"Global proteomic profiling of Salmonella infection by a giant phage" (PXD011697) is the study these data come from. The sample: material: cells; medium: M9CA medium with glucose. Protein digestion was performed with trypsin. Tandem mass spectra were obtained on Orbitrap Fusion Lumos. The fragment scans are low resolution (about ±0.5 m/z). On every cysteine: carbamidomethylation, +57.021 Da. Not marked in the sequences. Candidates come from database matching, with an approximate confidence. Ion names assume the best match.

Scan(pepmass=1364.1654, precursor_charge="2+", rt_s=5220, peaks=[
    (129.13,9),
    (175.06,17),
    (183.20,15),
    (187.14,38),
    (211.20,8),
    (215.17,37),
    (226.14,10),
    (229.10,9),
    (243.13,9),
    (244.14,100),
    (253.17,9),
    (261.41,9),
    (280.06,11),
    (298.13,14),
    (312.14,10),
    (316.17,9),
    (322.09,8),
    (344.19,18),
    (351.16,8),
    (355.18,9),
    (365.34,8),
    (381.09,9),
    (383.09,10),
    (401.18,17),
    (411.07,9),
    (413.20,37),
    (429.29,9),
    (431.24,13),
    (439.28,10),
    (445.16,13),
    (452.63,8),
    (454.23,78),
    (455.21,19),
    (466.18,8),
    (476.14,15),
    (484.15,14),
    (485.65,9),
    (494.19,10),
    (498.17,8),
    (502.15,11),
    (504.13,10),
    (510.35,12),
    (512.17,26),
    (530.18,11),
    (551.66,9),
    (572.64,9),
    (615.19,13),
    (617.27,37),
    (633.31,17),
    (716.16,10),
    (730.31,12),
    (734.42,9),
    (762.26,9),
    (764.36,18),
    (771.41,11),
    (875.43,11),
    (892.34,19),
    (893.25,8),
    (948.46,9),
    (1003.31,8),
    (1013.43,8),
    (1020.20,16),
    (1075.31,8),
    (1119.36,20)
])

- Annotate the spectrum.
  244.14 is y2+ +PK, 454.23 is y4+ +PL, 617.27 is y5+ +Y, 764.36 is y6+ +F, 892.34 is y7+ +Q, 1119.36 is y9+ +VQ, 215.17 is b2+ +TI, 344.19 is b3+ +E, 431.24 is b4+ +S, 530.18 is b5+ +V, 716.16 is b7+ +EG, 129.13 is y1-H2O+, 226.14 is y2-H2O+, 875.43 is y7-NH3+, 413.20 is b4-H2O+, 512.17 is b5-H2O+, 187.14 is a2+, 316.17 is a3+, 502.15 is a5+, 948.46 is a9+, 455.21 is y4+ isotope, 893.25 is y7+ isotope

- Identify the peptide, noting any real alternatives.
  TIESVEGPYGEEGM(ox)IVQQFYPLPK [99%]